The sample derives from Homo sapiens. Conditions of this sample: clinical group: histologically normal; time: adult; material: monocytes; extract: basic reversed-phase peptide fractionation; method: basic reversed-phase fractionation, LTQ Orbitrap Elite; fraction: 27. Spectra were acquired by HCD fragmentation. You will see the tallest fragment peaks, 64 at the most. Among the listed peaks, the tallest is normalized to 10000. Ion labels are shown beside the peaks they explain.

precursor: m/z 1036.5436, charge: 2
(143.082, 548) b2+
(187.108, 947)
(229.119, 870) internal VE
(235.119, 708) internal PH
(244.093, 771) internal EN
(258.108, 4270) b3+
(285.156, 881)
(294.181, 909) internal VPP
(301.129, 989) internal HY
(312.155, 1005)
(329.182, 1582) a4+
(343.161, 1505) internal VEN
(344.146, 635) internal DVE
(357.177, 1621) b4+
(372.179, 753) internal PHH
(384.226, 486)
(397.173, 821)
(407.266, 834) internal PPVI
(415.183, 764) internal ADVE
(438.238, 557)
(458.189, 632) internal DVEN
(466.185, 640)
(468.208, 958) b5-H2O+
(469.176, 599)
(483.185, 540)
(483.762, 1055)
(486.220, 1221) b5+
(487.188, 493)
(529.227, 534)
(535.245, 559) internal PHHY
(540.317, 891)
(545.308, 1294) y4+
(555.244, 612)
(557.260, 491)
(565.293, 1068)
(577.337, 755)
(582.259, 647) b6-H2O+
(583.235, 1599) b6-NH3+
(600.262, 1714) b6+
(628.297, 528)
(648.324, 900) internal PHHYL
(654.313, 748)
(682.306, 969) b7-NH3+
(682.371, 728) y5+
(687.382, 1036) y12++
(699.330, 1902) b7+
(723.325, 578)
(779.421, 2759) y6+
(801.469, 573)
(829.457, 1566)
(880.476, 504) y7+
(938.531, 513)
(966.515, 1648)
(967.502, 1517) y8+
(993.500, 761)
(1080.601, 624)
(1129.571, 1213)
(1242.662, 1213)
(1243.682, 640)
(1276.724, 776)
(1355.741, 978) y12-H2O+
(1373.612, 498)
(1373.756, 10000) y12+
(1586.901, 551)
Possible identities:
1) AADVENVPPVISTPHHYLI - 99%
Formula: C95H146N24O28
Intensity explained: 65%
Cleavages seen: 11 of 18
Source protein: AP-3 complex subunit mu-1 (AP3M1, Q9Y2T2)
Protein positions: 39-57
Taxon: Homo sapiens
Observed mass: 2071.073 Da
Residues whose order the peaks leave open: P8-I11, H16-I19